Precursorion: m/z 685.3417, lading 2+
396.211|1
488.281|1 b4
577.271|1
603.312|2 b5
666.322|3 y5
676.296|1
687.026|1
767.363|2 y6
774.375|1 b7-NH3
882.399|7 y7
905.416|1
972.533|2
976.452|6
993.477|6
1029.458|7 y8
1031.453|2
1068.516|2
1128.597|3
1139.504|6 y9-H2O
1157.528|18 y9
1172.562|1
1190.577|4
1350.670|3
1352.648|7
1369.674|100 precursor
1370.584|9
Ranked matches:
1. LVQFDTSM(+15.99)K(+72.02)GR 75%
Observed mass: 1368.669 Da

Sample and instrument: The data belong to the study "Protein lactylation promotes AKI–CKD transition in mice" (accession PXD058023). In terms of species, the sample is from Mus musculus. Sample conditions: material: kidney. Proteins were cut into peptides with trypsin. Acquisition was done on timsTOF Pro. Multiply charged fragments may be listed at their singly charged m/z, since the data were charge-deconvoluted.